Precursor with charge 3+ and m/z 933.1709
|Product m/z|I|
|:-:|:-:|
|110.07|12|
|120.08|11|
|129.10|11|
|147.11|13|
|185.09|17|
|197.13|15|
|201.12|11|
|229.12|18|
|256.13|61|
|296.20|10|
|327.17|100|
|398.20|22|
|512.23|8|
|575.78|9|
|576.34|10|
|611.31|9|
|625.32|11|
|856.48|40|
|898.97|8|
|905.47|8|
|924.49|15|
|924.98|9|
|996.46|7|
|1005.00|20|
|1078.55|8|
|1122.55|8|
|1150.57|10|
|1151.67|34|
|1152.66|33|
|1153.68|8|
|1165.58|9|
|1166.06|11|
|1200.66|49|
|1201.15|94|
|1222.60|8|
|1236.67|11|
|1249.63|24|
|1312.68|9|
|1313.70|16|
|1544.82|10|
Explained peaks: {"147.11": "y1 +K", "856.48": "y8", "1151.67": "y11 +PVV", "576.34": "y11²⁺", "1200.66": "y26²⁺", "185.09": "b2 +(ac)-AA", "256.13": "b3 +A", "327.17": "b4 +A", "398.20": "b5 +A", "129.10": "y1-H2O", "197.13": "internal VP", "201.12": "internal EV-CO", "229.12": "internal EV", "296.20": "internal VVP", "611.31": "internal PGEVEV", "1201.15": "y26²⁺ 13C"}
Sequence: (ac)-AAAAAPGGGGGEPRGTAGVVPVVPGEVEVVK
Assignment confidence: weak
Precursor neutral mass: 2796.491 Da

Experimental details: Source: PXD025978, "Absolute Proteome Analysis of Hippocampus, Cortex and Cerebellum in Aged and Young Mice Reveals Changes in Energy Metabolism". Sample from Mus musculus. Sample conditions: strain: C57BL/10J; extract: SDS lysate, MED FASP LysC and trypsin digest. Digestion enzyme: trypsin. The fragmentation method was HCD, and the measurements were made on Q Exactive HF.